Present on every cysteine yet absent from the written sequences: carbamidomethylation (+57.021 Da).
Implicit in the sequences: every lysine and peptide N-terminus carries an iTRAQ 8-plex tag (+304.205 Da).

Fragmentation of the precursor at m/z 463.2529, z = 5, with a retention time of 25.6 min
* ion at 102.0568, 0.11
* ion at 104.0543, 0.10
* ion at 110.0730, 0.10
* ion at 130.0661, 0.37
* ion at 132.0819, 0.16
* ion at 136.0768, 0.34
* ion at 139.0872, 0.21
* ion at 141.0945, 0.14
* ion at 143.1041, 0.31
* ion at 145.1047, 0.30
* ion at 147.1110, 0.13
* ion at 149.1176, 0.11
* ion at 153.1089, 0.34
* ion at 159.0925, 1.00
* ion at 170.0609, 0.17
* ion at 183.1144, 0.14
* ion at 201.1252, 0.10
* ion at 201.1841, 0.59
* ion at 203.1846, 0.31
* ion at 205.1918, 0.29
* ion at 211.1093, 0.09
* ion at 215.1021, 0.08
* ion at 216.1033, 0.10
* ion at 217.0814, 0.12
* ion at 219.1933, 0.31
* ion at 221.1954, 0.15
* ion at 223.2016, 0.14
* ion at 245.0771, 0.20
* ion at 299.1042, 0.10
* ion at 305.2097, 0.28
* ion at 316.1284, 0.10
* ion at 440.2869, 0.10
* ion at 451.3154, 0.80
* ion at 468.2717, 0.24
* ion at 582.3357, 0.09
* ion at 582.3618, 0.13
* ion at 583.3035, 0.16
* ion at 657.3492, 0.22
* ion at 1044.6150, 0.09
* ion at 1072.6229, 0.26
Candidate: YDGKWEVDEMK (confidence 99%)
Monoisotopic mass: 2311.2286 Da | Mass error: -0.2 ppm | Explained intensity: 37% | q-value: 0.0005 | Organism: Felis catus | Residues whose order the peaks leave open: G3-K4, W5-E9
Labelled peaks: y1 +K = 451.3154, y2 +M = 582.3618, b1 +Y = 468.2717, b2 +D = 583.3035, b4 +GK = 1072.6229, a1 = 440.2869, imm M = 104.0543, imm Y = 136.0768, imm W = 159.0925, cleaved tag = 305.2097

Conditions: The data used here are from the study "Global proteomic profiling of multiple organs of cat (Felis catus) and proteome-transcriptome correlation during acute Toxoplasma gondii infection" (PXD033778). Source organism: Felis catus. Sample details: time: 7 days post-infection. Proteolytic enzyme: trypsin. Instrument of acquisition: TripleTOF 5600.